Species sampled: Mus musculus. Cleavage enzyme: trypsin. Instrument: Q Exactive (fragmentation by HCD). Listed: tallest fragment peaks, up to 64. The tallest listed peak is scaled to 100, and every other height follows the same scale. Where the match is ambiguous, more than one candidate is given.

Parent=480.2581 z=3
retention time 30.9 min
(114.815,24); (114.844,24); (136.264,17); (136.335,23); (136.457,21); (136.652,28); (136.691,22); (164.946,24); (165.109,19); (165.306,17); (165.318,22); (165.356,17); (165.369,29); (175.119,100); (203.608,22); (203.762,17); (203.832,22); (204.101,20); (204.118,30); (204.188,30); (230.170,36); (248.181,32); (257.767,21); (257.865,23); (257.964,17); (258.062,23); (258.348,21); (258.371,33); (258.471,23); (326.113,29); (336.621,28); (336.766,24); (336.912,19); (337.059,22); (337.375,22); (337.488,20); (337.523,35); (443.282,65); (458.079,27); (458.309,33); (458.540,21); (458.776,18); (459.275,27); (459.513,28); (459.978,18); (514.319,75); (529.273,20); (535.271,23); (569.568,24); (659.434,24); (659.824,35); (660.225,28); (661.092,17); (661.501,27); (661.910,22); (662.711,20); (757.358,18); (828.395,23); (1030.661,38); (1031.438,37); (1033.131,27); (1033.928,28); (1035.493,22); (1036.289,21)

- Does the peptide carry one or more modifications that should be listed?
  Yes. Modification(s): a TMT 6/10/11-plex tag on the N-terminus.

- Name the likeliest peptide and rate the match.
  (+229.16)-AAAAPAGGNPEQR, 98%

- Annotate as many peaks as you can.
  175.119: y1; 230.170: tag ion; 443.282: b3; 514.319: b4; 529.273: y4; 757.358: y7; 828.395: y8

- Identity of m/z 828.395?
  The ion y8 accounts for m/z 828.395: the last 8 residues (AGGNPEQR), charge 1+.

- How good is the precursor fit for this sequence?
  By calculation the m/z is 480.2582, which means an error of -0.2 ppm.

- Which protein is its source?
  Male-specific lethal 1 homolog (Msl1, Q6PDM1), residues 10 to 22.

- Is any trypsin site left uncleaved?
  No, none.